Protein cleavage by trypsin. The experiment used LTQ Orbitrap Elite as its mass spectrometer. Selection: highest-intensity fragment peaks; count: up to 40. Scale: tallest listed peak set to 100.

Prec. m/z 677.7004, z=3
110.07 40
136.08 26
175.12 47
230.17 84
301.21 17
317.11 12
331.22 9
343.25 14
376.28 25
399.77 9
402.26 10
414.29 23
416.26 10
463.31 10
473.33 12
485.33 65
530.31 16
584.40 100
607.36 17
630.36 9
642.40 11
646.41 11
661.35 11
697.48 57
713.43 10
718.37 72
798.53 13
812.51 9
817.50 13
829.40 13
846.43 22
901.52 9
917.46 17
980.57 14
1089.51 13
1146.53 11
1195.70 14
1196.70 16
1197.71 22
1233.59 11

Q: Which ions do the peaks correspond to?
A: 175.12 = y1 +R, 416.26 = y4 +AAV, 530.31 = y5 +N, 661.35 = y6 +M, 718.37 = y7 +G, 846.43 = y8 +Q, 917.46 = y9 +A, 1089.51 = y11 +GD, 1146.53 = y12 +G, 301.21 = b1 +[TMT6plex]-A, 414.29 = b2 +I, 485.33 = b3 +A, 584.40 = b4 +V, 697.48 = b5 +L, 798.53 = b6 +T, 829.40 = y8-NH3, 317.11 = internal-SGGD, 230.17 = whole tag

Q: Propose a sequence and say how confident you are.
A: [TMT6plex]-AIAVLTSGGDAQGMNAAVR [high]

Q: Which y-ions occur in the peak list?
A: y1, y4, y5, y6, y7, y8, y9, y11 and y12.

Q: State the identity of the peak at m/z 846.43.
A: The ion y8 gives the peak at m/z 846.43; it corresponds to the last 8 residues (QGMNAAVR), charge 1+.

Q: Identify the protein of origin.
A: ATP-dependent 6-phosphofructokinase (Pfkm, A0A0G2KBC7), residues 88 to 106.

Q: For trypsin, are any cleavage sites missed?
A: The peptide contains none.